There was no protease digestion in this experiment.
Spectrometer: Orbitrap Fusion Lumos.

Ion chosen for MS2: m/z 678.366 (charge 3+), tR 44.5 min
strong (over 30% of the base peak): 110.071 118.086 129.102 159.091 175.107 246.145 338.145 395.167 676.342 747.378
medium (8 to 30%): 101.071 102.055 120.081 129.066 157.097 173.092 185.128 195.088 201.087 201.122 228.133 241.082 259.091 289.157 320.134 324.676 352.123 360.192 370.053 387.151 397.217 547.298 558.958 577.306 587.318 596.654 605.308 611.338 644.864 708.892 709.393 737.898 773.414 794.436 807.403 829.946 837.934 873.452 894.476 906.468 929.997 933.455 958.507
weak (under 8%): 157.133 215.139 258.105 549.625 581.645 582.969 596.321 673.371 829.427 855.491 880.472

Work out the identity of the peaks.
y1 (118.086) | y2 (175.107) | y3 (246.145) | b2 (201.087) | b3 (338.145) | b4 (395.167) | b6 (605.308) | b7 (676.342) | b8 (747.378) | b9 (933.455) | b12++ (644.864) | b13++ (708.892) | b14++ (773.414) | b15++ (837.934) | b16++ (894.476) | b17++ (929.997) | b18++ (958.507) | y2-H2O (157.097) | y3-H2O (228.133) | b3-H2O (320.134) | b15-NH3++ (829.427) | a2 (173.092) | a6 (577.306) | internal AG (129.066) | internal LA-CO (157.133) | internal LA (185.128) | internal HG (195.088) | internal EE-H2O (241.082) | internal EE (259.091) | internal QEE (387.151) | imm. Q (101.071) | imm. E (102.055) | imm. H (110.071) | imm. W (159.091) | b13++ iso1 (709.393)

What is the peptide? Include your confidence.
AEHGPLAAWKKVQEELAGV, probability 99%